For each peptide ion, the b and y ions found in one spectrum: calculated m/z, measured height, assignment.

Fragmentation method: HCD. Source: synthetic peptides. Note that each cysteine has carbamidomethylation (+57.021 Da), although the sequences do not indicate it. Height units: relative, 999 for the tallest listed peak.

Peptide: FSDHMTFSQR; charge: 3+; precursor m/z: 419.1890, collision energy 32
175.119:340 = y1
195.608:20 = y3²⁺
235.108:60 = b2
244.100:30 = b4²⁺
303.178:160 = y2
390.210:749 = y3
453.716:609 = y7²⁺
487.194:130 = b4
511.230:100 = y8²⁺
537.278:559 = y4
554.746:370 = y9²⁺
618.234:50 = b5
638.326:999 = y5
719.282:50 = b6
769.366:739 = y6
906.425:50 = y7

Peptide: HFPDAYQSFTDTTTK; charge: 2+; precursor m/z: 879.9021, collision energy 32
147.113:30 = y1
248.160:70 = y2
285.135:999 = b2
349.208:40 = y3
450.256:80 = y4
497.214:20 = b4
565.283:40 = y5
568.251:20 = b5
666.330:90 = y6
731.315:30 = b6
737.838:40 = y13²⁺
811.373:20 = y14²⁺
813.399:50 = y7
859.373:20 = b7
900.431:110 = y8
946.405:10 = b8
1028.490:50 = y9
1093.474:20 = b9
1191.553:50 = y10
1262.590:60 = y11
1309.548:10 = b11
1377.617:30 = y12
1474.670:440 = y13
1621.738:20 = y14

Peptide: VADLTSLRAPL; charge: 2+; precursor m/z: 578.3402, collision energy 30
171.113:280 = b2
229.155:250 = y2
286.140:739 = b3
300.192:60 = y3
379.232:20 = y7²⁺
399.224:60 = b4
435.774:10 = y8²⁺
456.293:120 = y4
500.271:50 = b5
512.793:10 = b10²⁺
569.377:140 = y5
587.304:10 = b6
656.409:579 = y6
757.457:999 = y7
856.489:90 = b8
870.541:240 = y8
927.526:130 = b9
985.568:569 = y9
1056.605:180 = y10

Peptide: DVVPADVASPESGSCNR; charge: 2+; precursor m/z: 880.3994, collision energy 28
215.103:250 = b2
314.171:80 = b3
411.224:10 = b4
449.193:20 = y3
482.261:10 = b5
593.246:30 = y5
597.288:30 = b6
680.278:60 = y6
696.356:40 = b7
723.818:999 = y14²⁺
767.393:40 = b8
773.352:120 = y15²⁺
854.425:30 = b9
906.373:450 = y8
993.405:330 = y9
1064.443:310 = y10
1163.511:80 = y11
1278.538:60 = y12
1349.575:30 = y13
1446.628:270 = y14

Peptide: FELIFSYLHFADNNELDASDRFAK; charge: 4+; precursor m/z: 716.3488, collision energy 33
147.113:70 = y1
218.150:30 = y2
261.163:90 = y4²⁺
277.118:999 = b2
362.193:20 = y6²⁺
365.218:20 = y3
390.202:260 = b3
397.711:100 = y7²⁺
455.225:50 = y8²⁺
503.286:20 = b4
511.767:60 = y9²⁺
521.319:90 = y4
617.287:50 = y16³⁺
633.310:20 = y11²⁺
636.346:40 = y5
690.331:40 = y12²⁺
709.336:30 = y18³⁺
723.378:150 = y6
738.347:40 = y19³⁺
747.845:10 = y13²⁺
783.363:70 = y14²⁺
787.370:100 = y20³⁺
794.416:260 = y7
825.064:40 = y21³⁺
856.897:110 = y15²⁺
862.759:20 = y22³⁺
900.450:10 = b7
909.442:380 = y8
925.427:190 = y16²⁺
981.969:60 = y17²⁺
1022.527:210 = y9
1063.500:50 = y18²⁺
1107.016:70 = y19²⁺
1151.569:40 = y10
1171.534:20 = b20²⁺
1180.551:110 = y20²⁺
1265.612:20 = y11
1379.655:30 = y12
1494.682:30 = y13
1565.719:50 = y14
1712.787:20 = y15

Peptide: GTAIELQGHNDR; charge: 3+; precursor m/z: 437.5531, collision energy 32
159.076:300 = b2
175.119:390 = y1
230.114:30 = b3
271.128:110 = y4²⁺
290.146:60 = y2
299.638:120 = y5²⁺
363.668:130 = y6²⁺
404.189:290 = y3
420.210:300 = y7²⁺
454.235:40 = b9²⁺
484.731:330 = y8²⁺
541.248:290 = y4
576.791:90 = y10²⁺
598.269:999 = y5
726.328:539 = y6
839.412:310 = y7
968.454:290 = y8

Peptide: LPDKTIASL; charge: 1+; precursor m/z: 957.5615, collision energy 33
211.144:210 = b2
219.134:40 = y2
326.171:180 = b3
454.266:709 = b4
555.314:999 = b5
632.398:140 = y6
668.398:390 = b6
739.435:599 = b7
826.467:290 = b8
844.477:150 = y8

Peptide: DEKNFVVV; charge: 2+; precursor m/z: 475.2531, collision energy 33
118.086:589 = y1
217.155:689 = y2
245.077:70 = b2
317.645:30 = b5²⁺
367.179:20 = b6²⁺
373.172:130 = b3
487.215:240 = b4
634.283:999 = b5
733.352:599 = b6
832.420:90 = b7

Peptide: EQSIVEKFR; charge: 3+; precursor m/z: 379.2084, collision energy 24
175.119:40 = y1
225.645:40 = y3²⁺
258.108:20 = b2
290.166:100 = y4²⁺
322.187:140 = y2
339.700:999 = y5²⁺
396.242:210 = y6²⁺
439.758:739 = y7²⁺
450.282:230 = y3
503.788:20 = y8²⁺
579.325:350 = y4
678.393:330 = y5

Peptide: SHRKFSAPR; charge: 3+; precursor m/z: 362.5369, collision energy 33
175.119:829 = y1
225.098:240 = b2
255.151:559 = b4²⁺
272.172:470 = y2
328.685:100 = b5²⁺
343.209:280 = y3
381.199:60 = b3
407.720:70 = b7²⁺
430.241:999 = y4
431.256:450 = y7²⁺
499.786:320 = y8²⁺
509.294:80 = b4
577.309:300 = y5
705.404:120 = y6

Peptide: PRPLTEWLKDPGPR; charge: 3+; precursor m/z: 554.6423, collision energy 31
175.119:10 = y1
254.161:10 = b2
272.172:10 = y2
329.193:10 = y3
335.188:40 = y6²⁺
391.730:20 = y7²⁺
426.246:999 = y4
440.737:30 = b7²⁺
464.298:20 = b4
484.769:30 = y8²⁺
497.279:20 = b8²⁺
541.273:70 = y5
565.346:20 = b5
618.840:509 = b10²⁺
669.368:80 = y6
694.388:170 = b6
782.452:30 = y7
880.468:110 = b7
993.552:100 = b8

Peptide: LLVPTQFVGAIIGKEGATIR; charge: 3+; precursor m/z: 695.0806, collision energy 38
175.119:170 = y1
227.175:999 = b2
288.203:40 = y2
326.244:40 = b3
387.727:10 = y7²⁺
389.251:20 = y3
416.238:30 = y8²⁺
460.288:50 = y4
472.780:40 = y9²⁺
517.309:240 = y5
529.322:10 = y10²⁺
593.351:110 = y12²⁺
642.885:60 = y13²⁺
646.352:230 = y6
716.420:110 = y14²⁺
774.447:120 = y7
780.449:70 = y15²⁺
830.973:50 = y16²⁺
831.468:629 = y8
879.499:80 = y17²⁺
929.033:10 = y18²⁺
944.552:420 = y9
1057.636:210 = y10
1128.674:120 = y11
1185.695:599 = y12
1284.763:200 = y13
1431.832:100 = y14

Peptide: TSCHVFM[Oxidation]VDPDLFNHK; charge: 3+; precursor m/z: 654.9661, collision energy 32
147.113:50 = y1
189.087:80 = b2
284.172:150 = y2
329.687:30 = y5²⁺
366.660:90 = b6²⁺
387.201:10 = y6²⁺
398.215:130 = y3
435.727:629 = y7²⁺
440.178:320 = b7²⁺
486.177:170 = b4
489.712:40 = b8²⁺
493.241:60 = y8²⁺
545.283:190 = y4
547.226:80 = b9²⁺
585.245:310 = b5
658.367:300 = y5
732.313:340 = b6
739.361:10 = y12²⁺
773.394:230 = y6
807.890:10 = y13²⁺
870.447:999 = y7
879.349:330 = b7
978.417:60 = b8
985.474:140 = y8
1084.542:50 = y9
1093.444:160 = b9

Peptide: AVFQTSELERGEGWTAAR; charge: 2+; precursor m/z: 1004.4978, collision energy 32
171.113:190 = b2
175.119:999 = y1
246.156:150 = y2
318.181:130 = b3
418.241:130 = y4
502.257:480 = y9²⁺
623.320:470 = y11²⁺
661.342:569 = y6
687.842:260 = y12²⁺
845.911:130 = y15²⁺
847.406:400 = y8
919.445:160 = y16²⁺
1161.590:140 = b10
1347.654:320 = b12
1404.675:150 = b13
1590.755:120 = b14
1762.839:140 = b16
1833.877:230 = b17